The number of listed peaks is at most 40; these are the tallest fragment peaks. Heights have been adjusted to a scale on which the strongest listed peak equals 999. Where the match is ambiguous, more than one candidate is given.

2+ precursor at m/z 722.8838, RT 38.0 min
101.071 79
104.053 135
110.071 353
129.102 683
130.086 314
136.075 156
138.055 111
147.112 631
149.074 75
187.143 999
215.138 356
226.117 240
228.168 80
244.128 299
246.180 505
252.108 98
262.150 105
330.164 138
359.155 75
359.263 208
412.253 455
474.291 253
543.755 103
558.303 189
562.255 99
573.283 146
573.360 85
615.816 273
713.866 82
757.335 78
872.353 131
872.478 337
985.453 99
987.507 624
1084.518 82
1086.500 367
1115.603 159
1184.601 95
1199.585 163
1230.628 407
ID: TLDKDGNQVDIVK (almost certain)
Mods: none
Elemental formula: C61H105N17O23
Mass error: -2.7 ppm
Share of listed intensity explained: 76%
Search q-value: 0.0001
Protein match: 2,3,4,5-tetrahydropyridine-2,6-dicarboxylate N-succinyltransferase (dapD, Q9KPN7)
Organism: Vibrio cholerae
Observed mass: 1443.753 Da
Order taken from the database: T1-L2, G6-Q8
Marked peaks: 101.071 -> imm(Q) | 129.102 -> y1-H2O | 130.086 -> y1-NH3 | 147.112 -> y1 | 187.143 -> a2 | 215.138 -> b2 | 228.168 -> y2-H2O | 244.128 -> int(DK) | 246.180 -> y2 | 330.164 -> b3 | 359.155 -> int(DKD) | 359.263 -> y3 | 474.291 -> y4 | 543.755 -> b10^2+ | 558.303 -> y10^2+ | 573.283 -> b5 | 573.360 -> y5 | 615.816 -> y11^2+ | 872.478 -> y8 | 987.507 -> y9 | 1086.500 -> b10 | 1115.603 -> y10 | 1199.585 -> b11 | 1230.628 -> y11

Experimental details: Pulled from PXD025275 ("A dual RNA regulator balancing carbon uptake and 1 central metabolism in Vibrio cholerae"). The sample analysed here came from Vibrio cholerae O1 biovar El Tor str. N16961. Sample conditions: material: cell lysate immunoprecipitate; genotype: wild type with SPA-tagged vcdP over-expression plasmid; treatment: anti-FLAG pull-down; medium: LB; time: mid-log phase. Enzymatic digestion was performed using trypsin. For these measurements the instrument was Q Exactive Plus and fragmentation was done by HCD.